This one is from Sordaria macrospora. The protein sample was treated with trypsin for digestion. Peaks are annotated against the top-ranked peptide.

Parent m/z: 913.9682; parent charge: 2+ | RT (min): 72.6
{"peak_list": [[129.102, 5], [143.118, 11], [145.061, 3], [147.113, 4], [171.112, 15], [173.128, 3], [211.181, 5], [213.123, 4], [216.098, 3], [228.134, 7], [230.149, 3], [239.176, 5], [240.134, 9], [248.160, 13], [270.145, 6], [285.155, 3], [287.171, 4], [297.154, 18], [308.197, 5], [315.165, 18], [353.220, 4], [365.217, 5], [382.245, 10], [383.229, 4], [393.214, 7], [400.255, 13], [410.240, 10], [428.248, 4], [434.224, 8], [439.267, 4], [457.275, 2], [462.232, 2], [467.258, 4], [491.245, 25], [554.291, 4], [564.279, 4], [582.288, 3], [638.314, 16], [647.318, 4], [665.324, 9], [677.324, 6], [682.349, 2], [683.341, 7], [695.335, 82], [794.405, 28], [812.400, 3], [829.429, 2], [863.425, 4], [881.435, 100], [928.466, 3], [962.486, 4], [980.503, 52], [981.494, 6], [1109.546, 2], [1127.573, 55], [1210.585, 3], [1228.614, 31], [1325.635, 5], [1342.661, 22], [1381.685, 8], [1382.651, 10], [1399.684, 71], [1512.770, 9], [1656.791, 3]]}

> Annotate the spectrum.
147.113 = y1 | 248.160 = y2 | 434.224 = y4 | 491.245 = y5 | 638.314 = y6 | 695.335 = y7 | 794.405 = y8 | 881.435 = y9 | 980.503 = y10 | 1127.573 = y11 | 1228.614 = y12 | 1342.661 = y13 | 1399.684 = y14 | 1512.770 = y15 | 171.112 = b2 | 228.134 = b3 | 315.165 = b4 | 428.248 = b5 | 129.102 = y1-H2O | 230.149 = y2-H2O | 677.324 = y7-H2O | 863.425 = y9-H2O | 962.486 = y10-H2O | 1325.635 = y13-NH3 | 1381.685 = y14-H2O | 1382.651 = y14-NH3 | 297.154 = b4-H2O | 410.240 = b5-H2O | 467.258 = b6-H2O | 582.288 = b7-NH3 | 682.349 = b8-H2O | 683.341 = b8-NH3 | 143.118 = a2 | 287.171 = a4 | 400.255 = a5 | 145.061 = internal-GS | 216.098 = internal-NT | 285.155 = internal-LGN | 462.232 = internal-NTFV

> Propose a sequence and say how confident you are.
GLGSLGNTFVSVGFGGETK (high)

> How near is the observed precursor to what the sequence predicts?
The m/z should be 913.9678 in theory, so the error is +0.4 ppm.